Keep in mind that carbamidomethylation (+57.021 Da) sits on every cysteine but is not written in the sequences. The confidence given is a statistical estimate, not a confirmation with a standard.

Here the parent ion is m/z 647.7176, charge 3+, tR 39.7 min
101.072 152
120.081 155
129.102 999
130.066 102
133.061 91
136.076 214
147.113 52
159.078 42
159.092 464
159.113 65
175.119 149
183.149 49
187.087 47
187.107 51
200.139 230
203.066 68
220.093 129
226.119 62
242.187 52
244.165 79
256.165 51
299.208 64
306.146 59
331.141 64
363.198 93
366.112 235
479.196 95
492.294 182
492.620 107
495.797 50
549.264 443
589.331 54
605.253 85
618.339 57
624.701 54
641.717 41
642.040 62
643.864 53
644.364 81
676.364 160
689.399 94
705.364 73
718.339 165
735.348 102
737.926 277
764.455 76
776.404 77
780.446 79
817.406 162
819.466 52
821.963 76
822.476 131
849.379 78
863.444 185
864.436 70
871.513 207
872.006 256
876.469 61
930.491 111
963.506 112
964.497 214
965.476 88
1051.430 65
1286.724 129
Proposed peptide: AKVDLKPLLSSLSANKEK - 0.99
Elemental formula: C86H153N23O27; Calculated monoisotopic mass: 1940.1306 Da; Mass error: +0.2 ppm; Intensity explained: 31%; Taxon: Homo sapiens; Observed mass: 1940.131 Da; Order taken from the database: A1-K2, L5-K6, P7-L9, S11-L12, A14-E17
Fragment assignments: 129.102 y1-H2O; 130.066 y2-NH3^2; 147.113 y1; 200.139 b2; 299.208 b3; 589.331 y5; 641.717 precursor-H2O^3; 642.040 precursor-NH3^3; 643.864 y12^2; 644.364 y12^2 13C; 676.364 y6; 764.455 y14^2; 821.963 y15^2; 871.513 y16^2; 876.469 y8; 963.506 y9; 1286.724 y12

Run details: The material is from Homo sapiens. Experimental condition: strain: HEK293T; medium: DMEM with 10% fetal calf serum and 2 mM glutamine; method: Q Exactive, HCD, label-free. Cleaved with trypsin. The experiment used HCD for fragmentation.